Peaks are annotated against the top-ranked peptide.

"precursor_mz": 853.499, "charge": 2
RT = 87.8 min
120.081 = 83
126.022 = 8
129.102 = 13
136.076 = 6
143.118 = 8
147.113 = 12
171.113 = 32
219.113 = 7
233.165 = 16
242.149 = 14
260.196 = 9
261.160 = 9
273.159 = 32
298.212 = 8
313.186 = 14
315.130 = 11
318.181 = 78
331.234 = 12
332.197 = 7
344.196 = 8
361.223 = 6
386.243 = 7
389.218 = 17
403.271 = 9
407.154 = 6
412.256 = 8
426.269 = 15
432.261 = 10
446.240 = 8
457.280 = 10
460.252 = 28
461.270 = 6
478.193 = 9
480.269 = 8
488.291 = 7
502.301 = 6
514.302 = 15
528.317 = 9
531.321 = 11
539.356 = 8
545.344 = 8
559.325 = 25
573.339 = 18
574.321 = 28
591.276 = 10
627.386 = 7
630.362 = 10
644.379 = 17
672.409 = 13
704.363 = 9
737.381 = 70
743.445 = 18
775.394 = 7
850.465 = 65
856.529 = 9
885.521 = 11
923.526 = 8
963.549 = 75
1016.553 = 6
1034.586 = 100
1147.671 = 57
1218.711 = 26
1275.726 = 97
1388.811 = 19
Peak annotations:
mz,ion
147.11,y1+
260.20,y2+
331.23,y3+
574.32,y5+
737.38,y6+
850.47,y7+
963.55,y8+
1034.59,y9+
1147.67,y10+
1218.71,y11+
1275.73,y12+
1388.81,y13+
171.11,b2+
318.18,b3+
488.29,b5+
559.33,b6+
672.41,b7+
743.45,b8+
856.53,b9+
129.10,y1-H2O+
143.12,a2+
219.11,internal AF
233.17,internal FL-CO
242.15,internal LGA
261.16,internal FL
298.21,internal LAL
313.19,internal GALA
315.13,internal NEA
332.20,internal AFL
389.22,internal AFLG
407.15,internal YNE
478.19,internal YNEA
120.08,imm. F
136.08,imm. Y
First choice: VAFLGALALIYNEALK
Reliability: near certain
Not ruled out: -
Mods: none | Chemical formula: C82H132N18O21 | Monoisotopic mass: 1704.9814 Da | Share of listed intensity explained: 75% | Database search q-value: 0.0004 | Protein match: Protein S100-A6 (S100a6, P14069) | Residues: 74-89 | Measured neutral mass: 1704.983 Da | Order not fixed by the main ion series: V1-A2, N12-E13

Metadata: Origin (species): Mus musculus. Digestion protocol: none (no protease). The instrument used was Q Exactive.